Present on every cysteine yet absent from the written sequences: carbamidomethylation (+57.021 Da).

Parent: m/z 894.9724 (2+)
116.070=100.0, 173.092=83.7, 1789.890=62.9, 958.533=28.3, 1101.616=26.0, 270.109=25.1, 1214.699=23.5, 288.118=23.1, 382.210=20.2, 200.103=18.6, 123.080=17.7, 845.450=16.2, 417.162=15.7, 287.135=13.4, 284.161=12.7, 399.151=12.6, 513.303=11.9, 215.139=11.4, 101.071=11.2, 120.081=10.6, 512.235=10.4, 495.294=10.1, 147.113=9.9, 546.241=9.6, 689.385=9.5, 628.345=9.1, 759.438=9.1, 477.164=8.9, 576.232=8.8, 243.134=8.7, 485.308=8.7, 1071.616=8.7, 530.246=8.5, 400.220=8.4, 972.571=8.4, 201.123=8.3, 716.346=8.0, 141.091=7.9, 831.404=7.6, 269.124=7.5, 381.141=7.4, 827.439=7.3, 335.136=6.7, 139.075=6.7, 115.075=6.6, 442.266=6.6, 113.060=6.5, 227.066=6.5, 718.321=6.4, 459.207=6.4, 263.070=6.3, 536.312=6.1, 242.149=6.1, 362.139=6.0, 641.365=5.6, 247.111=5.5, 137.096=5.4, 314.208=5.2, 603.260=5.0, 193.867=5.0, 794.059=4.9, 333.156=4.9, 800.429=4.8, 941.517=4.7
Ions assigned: 116.07 (y1 +P); 173.09 (y2 +G); 288.12 (y3 +D); 417.16 (y4 +E); 530.25 (y5 +L); 718.32 (y7 +ST); 831.40 (y8 +L); 200.10 (b2 +AQ); 287.14 (b3 +S); 400.22 (b4 +L); 513.30 (b5 +L); 641.37 (b6 +Q); 845.45 (b8 +GF); 958.53 (b9 +I); 1071.62 (b10 +L); 399.15 (y4-H2O); 512.24 (y5-H2O); 269.12 (b3-H2O); 270.11 (b3-NH3); 382.21 (b4-H2O); 495.29 (b5-H2O); 827.44 (b8-H2O); 485.31 (a5); 201.12 (int(SL)); 215.14 (int(TL)); 242.15 (int(LQ)); 243.13 (int(LE)); 314.21 (int(SLL)); 333.16 (int(QGF)); 442.27 (int(QSLL)); 459.21 (int(TLED)); 101.07 (imm. Q); 120.08 (imm. F)
Putative peptide: AQSLLQGFILSTLEDGP [0.99]
PTMs: none | Calculated mass: 1787.9305 Da | Precursor mass error: -0.2 ppm | Intensity explained: 62% | Order not shown by the fragments: A1-Q2, G7-F8, S11-T12

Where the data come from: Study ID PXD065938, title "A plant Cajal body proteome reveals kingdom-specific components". organism=Nicotiana benthamiana. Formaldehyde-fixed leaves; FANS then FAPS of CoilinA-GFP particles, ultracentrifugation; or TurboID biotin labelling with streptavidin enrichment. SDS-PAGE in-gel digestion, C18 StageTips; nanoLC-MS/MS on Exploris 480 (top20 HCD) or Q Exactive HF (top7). Sample conditions: material: leaf nuclear fractions and isolated Cajal bodies; extract: fluorescence-activated sorted nuclei and particles, crosslink reversed; method: label-free, Orbitrap Exploris 480, top20 HCD; pooled peak list. Proteins were cut into peptides with trypsin. Charge deconvolution was applied to those fragments whose charge was readable.